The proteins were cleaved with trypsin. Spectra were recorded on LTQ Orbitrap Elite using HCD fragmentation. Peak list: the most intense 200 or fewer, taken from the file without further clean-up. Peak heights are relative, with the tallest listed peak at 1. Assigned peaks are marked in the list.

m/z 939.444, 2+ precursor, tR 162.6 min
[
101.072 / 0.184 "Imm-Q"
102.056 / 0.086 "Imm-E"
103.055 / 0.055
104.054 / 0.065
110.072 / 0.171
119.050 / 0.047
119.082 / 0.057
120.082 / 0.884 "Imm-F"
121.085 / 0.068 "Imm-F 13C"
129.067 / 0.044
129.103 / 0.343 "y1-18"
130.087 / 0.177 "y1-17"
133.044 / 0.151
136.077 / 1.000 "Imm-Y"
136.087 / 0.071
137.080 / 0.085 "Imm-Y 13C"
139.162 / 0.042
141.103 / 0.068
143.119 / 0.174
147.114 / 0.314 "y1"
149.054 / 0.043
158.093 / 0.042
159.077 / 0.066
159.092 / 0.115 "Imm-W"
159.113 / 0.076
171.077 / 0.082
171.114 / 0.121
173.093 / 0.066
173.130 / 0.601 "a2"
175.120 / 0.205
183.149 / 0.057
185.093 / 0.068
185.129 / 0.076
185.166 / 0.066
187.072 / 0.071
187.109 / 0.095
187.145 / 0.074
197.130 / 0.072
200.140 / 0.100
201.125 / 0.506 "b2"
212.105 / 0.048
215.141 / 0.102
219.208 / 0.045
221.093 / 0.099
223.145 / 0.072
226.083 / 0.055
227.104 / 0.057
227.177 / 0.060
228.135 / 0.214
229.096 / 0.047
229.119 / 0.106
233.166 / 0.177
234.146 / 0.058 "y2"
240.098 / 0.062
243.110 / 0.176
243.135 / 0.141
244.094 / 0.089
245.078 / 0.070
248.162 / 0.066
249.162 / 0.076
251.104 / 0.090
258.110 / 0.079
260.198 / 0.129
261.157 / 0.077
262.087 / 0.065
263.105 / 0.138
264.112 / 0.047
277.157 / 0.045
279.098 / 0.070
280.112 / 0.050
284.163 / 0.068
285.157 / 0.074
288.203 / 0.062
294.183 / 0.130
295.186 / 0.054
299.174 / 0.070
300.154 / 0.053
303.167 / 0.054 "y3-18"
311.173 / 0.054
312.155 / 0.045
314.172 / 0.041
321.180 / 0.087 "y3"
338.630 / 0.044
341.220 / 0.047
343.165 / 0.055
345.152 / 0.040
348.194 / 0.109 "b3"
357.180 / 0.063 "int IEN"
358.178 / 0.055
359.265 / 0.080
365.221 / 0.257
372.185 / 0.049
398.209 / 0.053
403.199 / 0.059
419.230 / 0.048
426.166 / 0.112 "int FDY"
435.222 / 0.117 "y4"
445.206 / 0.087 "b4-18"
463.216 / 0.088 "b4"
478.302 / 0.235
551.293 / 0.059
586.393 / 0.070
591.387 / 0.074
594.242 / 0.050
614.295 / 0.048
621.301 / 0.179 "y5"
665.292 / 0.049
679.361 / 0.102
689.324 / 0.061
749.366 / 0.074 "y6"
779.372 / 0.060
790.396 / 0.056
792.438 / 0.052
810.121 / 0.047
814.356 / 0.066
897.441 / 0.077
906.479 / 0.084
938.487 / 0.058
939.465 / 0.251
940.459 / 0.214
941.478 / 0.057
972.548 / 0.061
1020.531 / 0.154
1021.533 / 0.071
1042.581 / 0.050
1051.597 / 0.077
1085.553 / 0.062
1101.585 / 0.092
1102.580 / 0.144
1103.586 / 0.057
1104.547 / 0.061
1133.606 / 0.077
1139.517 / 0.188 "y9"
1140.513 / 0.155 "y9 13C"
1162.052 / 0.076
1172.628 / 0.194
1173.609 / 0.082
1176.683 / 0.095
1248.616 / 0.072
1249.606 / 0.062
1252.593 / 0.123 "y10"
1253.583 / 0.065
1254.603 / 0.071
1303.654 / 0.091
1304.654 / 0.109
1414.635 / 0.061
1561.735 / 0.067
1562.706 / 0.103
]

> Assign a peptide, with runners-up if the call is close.
SIFDYIENFQWNSSK
Certainty: 0.99